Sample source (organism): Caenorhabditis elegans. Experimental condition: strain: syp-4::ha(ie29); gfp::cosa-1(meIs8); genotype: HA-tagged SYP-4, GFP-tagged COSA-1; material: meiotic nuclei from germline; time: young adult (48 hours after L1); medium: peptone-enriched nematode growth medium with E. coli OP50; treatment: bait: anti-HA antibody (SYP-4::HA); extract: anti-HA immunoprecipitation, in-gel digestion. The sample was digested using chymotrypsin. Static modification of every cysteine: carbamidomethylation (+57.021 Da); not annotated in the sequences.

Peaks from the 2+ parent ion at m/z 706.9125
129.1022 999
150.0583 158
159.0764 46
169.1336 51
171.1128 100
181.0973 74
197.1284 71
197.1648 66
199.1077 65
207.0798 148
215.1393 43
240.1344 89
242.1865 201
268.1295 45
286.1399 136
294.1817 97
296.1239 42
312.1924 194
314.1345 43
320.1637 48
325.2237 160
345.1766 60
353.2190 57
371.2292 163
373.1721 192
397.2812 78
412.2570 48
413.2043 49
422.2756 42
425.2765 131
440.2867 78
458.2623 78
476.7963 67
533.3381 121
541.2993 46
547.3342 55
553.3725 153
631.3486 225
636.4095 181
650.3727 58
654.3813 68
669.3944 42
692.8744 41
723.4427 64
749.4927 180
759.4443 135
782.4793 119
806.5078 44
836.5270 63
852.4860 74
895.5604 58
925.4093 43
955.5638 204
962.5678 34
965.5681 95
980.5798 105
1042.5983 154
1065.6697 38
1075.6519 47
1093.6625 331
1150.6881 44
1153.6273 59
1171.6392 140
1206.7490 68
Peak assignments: 150.0583: y1+, 207.0798: y2+, 242.1865: b2+, 294.1817: int. PTL-H2O, 296.1239: int. ESP-H2O, 312.1924: int. PTL, 314.1345: int. ESP, 320.1637: y3+, 325.2237: int. PVK, 345.1766: int. KES, 353.2190: b3-H2O+, 371.2292: b3+, 412.2570: int. SPVK, 413.2043: int. ESPV, 422.2756: int. PVKP, 425.2765: int. PTLI, 440.2867: int. KPTL, 458.2623: b4+, 547.3342: b10++, 631.3486: y6+, 636.4095: int. PVKPTL, 650.3727: y12++, 654.3813: b6+, 759.4443: y7+, 782.4793: b7+, 955.5638: y9+, 962.5678: b9-H2O+, 980.5798: b9+, 1042.5983: y10+, 1065.6697: a10+, 1075.6519: b10-H2O+, 1093.6625: b10+, 1153.6273: y11-H2O+, 1171.6392: y11+, 1206.7490: b11+
Sequences that fit: {"IKESPVKPTLIGM": "very high, 99%"}
Backbone bonds with an ion: 10 of 12 | From protein: Gut esterase 1 (ges-1, Q04457) | Neutral mass: 1411.810 Da | Termini: one end was not made by the enzyme